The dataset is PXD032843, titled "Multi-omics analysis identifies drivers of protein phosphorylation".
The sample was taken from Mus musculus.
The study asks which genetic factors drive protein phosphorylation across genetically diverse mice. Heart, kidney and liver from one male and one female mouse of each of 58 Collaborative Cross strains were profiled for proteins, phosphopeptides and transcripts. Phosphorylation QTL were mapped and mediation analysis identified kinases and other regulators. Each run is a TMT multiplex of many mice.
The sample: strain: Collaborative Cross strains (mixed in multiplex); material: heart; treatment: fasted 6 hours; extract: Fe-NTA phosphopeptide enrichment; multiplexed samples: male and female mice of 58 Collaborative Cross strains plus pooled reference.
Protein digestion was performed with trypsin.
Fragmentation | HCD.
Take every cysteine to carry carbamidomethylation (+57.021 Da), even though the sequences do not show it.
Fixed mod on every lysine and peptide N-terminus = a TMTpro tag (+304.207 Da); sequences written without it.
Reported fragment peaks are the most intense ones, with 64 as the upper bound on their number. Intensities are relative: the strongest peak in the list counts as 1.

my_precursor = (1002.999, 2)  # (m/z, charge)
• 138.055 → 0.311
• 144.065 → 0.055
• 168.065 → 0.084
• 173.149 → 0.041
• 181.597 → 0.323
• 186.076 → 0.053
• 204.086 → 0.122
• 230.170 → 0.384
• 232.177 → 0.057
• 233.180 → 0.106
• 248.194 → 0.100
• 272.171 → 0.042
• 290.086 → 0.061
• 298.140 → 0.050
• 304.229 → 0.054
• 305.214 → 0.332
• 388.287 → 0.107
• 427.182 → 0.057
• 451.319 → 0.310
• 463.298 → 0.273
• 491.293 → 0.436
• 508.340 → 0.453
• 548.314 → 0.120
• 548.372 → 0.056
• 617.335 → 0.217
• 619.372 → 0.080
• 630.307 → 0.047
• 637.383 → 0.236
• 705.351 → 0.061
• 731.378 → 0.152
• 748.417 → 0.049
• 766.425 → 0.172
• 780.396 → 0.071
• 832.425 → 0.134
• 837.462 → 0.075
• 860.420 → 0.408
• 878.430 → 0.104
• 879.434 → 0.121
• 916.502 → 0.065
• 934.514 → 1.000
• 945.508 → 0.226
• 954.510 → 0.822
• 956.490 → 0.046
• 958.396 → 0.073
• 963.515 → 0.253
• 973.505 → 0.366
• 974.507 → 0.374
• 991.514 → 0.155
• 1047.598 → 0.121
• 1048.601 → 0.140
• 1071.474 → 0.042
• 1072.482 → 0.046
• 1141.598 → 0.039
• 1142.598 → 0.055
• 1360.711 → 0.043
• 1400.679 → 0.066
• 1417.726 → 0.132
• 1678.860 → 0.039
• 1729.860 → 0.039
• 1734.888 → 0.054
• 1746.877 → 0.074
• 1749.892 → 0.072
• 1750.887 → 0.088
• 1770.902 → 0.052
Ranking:
1) WGS[Phospho]NELPAEEGK | high, 99%
PTMs: phosphorylation on S3 | Theoretical neutral mass: 2003.9851 Da | Intensity explained: 55% | Protein match: Sarcoplasmic/endoplasmic reticulum calcium ATPase 2 (Atp2a2, O55143) | Residues: 36-47 | Species: Mus musculus | Precursor neutral mass: 2003.983 Da | Order not shown by the fragments: S3-E5
Annotation:
PAE internal 298.14
intact tag 305.21
PAEE internal 427.18
y1 451.32
a1 463.30
b1 491.29
y2 508.34
b2 548.31
b3-H3PO4 617.34
y3-H2O 619.37
y3 637.38
b4-H3PO4 731.38
y4-H2O 748.42
y4 766.43
y5 837.46
b5-H3PO4 860.42
y6-H2O 916.50
y6 934.51
b5 958.40
b6-H3PO4 973.51
b6-H3PO4 isotope 974.51
y7 1047.60
y7 isotope 1048.60
b6 1071.47
b6 isotope 1072.48
b8-H3PO4 1141.60